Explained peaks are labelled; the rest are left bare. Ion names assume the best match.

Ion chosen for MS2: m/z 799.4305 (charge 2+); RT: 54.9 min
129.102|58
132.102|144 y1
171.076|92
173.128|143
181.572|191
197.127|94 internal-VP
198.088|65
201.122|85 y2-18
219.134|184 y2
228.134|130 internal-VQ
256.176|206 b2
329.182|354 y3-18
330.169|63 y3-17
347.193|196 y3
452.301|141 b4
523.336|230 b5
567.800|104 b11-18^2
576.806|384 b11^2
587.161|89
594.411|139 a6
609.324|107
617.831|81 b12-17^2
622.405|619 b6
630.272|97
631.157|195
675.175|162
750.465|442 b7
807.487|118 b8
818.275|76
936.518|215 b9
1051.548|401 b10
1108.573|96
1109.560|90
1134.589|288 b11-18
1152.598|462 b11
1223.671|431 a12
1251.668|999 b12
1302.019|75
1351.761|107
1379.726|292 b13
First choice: RVPVAVQGEDTVQSL 99%
Modifications: none
Monoisotopic mass: 1596.8471 Da
Mass error: -0.4 ppm
Matched intensity: 81%
Bond coverage: 12 of 14
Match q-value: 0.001
From protein: Complement C3 (C3, P01024)
Measured neutral mass: 1596.846 Da
Order not fixed by the main ion series: R1-V2, P3-V4

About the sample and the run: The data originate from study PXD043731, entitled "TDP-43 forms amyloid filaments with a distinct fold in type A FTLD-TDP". Sample organism: Homo sapiens. The peptides result from digestion with chymotrypsin. The instrument in this experiment was Orbitrap Eclipse; ions were fragmented by HCD.